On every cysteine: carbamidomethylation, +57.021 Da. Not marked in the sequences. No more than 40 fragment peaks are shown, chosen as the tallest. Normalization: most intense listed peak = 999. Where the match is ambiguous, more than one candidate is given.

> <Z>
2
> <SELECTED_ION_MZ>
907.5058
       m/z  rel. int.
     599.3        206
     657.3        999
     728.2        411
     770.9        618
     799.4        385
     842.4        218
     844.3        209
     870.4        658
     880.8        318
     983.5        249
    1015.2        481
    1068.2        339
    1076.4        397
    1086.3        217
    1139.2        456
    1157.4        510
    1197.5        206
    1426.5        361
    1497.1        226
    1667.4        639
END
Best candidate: DGTPFVDVLAAAGVLAGIK - 0.90
Molecular formula: C83H136N20O25
Monoisotopic mass: 1812.9985 Da
Bonds covered: 8 of 18
Source protein: Fructose-bisphosphate aldolase (Os08g0120600, A3BP52)
Protein's organism: Oryza sativa
Measured neutral mass: 1812.997 Da
Explained peaks: y7 657.3; y10 870.4; y16++ 770.9; b12 1157.4; b10 1015.2; y8 728.2; y9 799.4; b15 1426.5; y11 983.5; b11 1086.3; y13++ 599.3; y13 1197.5

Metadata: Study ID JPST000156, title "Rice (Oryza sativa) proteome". Organism of origin: Oryza sativa. Recorded for this sample: material: undifferentiated cultured cells; extract: tryptic digest. Peptides were produced with trypsin as the protease. Mass spectrometer used: LTQ Orbitrap. Low-resolution MS/MS; allow 0.5 m/z on fragment masses.